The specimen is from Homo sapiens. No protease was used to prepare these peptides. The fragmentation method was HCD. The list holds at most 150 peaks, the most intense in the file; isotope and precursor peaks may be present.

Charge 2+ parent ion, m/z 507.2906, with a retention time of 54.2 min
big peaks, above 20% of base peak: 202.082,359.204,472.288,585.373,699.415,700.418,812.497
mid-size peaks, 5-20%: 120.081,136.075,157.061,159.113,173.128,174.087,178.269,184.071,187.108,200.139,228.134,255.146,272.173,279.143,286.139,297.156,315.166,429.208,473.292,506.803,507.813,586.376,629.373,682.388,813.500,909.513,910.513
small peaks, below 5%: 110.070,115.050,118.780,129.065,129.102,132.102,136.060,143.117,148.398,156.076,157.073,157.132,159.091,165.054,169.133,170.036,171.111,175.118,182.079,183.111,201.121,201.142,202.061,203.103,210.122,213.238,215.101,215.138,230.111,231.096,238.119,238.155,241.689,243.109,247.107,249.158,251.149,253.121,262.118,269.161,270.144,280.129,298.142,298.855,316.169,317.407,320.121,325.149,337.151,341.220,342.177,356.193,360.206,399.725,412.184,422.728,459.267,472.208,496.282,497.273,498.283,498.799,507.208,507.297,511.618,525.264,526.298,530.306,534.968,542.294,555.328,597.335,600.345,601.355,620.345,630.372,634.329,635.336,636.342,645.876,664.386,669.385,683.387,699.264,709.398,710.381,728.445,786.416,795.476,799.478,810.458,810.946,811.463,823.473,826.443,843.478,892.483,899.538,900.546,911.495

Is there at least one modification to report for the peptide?
No modification to report.

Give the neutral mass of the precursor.
Taking the proton mass 1.00728 off the m/z and then multiplying by 2 gives 1012.567 Da.

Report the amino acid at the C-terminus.
R (arginine).

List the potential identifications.
NSINIISPR - 99%

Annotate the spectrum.
173.13: SI-CO internal, 174.09: a2, 175.12: y1, 183.11: SI-H2O internal, 184.07: b2-H2O, 201.12: SI internal, 202.08: b2, 228.13: y4-NH3++, 255.15: y2-NH3, 272.17: y2, 297.16: b3-H2O, 298.14: b3-NH3, 315.17: b3, 316.17: b3 isotope, 341.22: INI internal, 342.18: y3-NH3, 359.20: y3, 360.21: y3 isotope, 412.18: b4-NH3, 429.21: b4, 472.29: y4, 473.29: y4 isotope, 498.28: prec-H2O++, 525.26: b5-NH3, 542.29: b5, 585.37: y5, 586.38: y5 isotope, 682.39: y6-NH3, 683.39: y6-NH3 isotope, 699.42: y6, 700.42: y6 isotope, 795.48: y7-NH3, 812.50: y7, 813.50: y7 isotope, 899.54: y8, 900.55: y8 isotope
Probable co-eluting peptide: SVASAAAVLSH, 2+, precursor 506.78. Ions: 156.08: y1, 187.11: b2, 243.11: y2, 356.19: y3, 526.30: y5, 597.34: y6, 826.44: y9